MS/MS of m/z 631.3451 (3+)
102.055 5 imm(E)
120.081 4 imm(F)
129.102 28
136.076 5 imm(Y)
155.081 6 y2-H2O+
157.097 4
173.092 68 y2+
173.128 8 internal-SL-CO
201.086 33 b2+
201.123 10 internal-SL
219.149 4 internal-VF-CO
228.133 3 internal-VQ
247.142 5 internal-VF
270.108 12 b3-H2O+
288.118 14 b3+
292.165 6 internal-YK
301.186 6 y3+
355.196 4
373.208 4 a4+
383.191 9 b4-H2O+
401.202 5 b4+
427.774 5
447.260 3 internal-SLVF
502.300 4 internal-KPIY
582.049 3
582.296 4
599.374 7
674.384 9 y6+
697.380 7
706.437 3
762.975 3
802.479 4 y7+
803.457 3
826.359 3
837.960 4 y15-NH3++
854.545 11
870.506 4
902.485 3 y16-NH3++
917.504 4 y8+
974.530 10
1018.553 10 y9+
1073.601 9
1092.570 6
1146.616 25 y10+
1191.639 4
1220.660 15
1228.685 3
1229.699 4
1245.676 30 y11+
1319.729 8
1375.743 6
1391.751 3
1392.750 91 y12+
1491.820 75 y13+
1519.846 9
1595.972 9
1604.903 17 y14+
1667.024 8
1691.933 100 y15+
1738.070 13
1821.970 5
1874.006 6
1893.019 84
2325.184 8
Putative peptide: AESLVFVQTDKPIYKPG (0.99)
PTMs: none
Monoisotopic mass: 1891.0091 Da
Mass error: +2.3 ppm
From protein: Pregnancy zone protein (LOC506828, F1MJK3)
Protein positions: 120-136
Protein's organism: Bos taurus
Observed mass: 1891.013 Da

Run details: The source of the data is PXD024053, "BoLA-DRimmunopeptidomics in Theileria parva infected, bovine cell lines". The biological material was derived from Bos taurus. Cell lysis, BoLA-I depletion then BoLA-DR immunoaffinity capture (ILA-21), acid elution, RP-HPLC fractionation with odd/even pooling; nanoLC-MS/MS on PepMap C18, HCD top20 on Orbitrap Fusion Lumos or Q Exactive HF-X. No protease was used to prepare these peptides.